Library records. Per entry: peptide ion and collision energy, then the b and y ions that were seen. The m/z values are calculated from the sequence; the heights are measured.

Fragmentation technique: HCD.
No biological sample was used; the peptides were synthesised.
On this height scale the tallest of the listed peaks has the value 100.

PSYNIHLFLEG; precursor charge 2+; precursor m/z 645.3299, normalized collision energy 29
185.092	37	b2
205.082	22	y2
318.166	24	y3
348.155	10	b3
356.674	39	b6++
413.216	100	b7++
462.198	16	b4
486.751	92	b8++
543.293	41	b9++
575.282	18	b5
607.814	63	b10++
712.341	39	b6
715.377	20	y6
825.425	41	b7
972.494	37	b8
1085.578	25	b9
1105.568	22	y9
1192.600	22	y10

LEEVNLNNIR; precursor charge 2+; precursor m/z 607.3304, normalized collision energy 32
175.119	13	y1
243.134	82	b2
288.203	7	y2
372.177	39	b3
402.246	10	y3
471.245	3	b4
516.289	43	y4
550.788	3	y9++
585.288	2	b5
629.373	33	y5
698.372	1	b6
743.416	100	y6
842.484	54	y7
971.527	87	y8
1100.569	17	y9

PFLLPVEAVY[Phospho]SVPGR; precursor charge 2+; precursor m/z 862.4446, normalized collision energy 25
245.128	16	b2
329.193	11	y3
358.213	60	b3
471.297	28	b4
568.349	3	b5
627.300	13	y11++
667.418	3	b6
683.842	10	y12++
758.323	5	y6
796.460	4	b7
857.392	4	y7
928.429	9	y8
966.566	1	b9
1057.471	5	y9
1156.540	3	y10
1253.593	100	y11
1366.677	10	y12
1395.696	1	b12
1479.761	3	y13

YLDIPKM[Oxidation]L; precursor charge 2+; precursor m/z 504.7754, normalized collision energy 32
132.102	8	y1
277.155	16	b2
279.137	25	y2
309.188	3	y5++
392.182	29	b3
407.232	7	y3
504.285	100	y4
617.369	11	y5
732.396	16	y6
845.480	5	y7

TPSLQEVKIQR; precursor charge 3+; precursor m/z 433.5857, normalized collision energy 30
175.119	8	y1
199.108	11	b2
272.682	8	y4++
286.140	1	b3
303.178	13	y2
322.216	15	y5++
386.737	2	y6++
416.262	38	y3
442.248	27	b8++
450.767	20	y7++
507.309	29	y8++
527.282	2	b5
544.357	37	y4
550.825	100	y9++
599.351	38	y10++
643.425	18	y5
656.325	3	b6
772.468	27	y6
883.488	6	b8
900.526	19	y7
1013.610	3	y8
1100.642	3	y9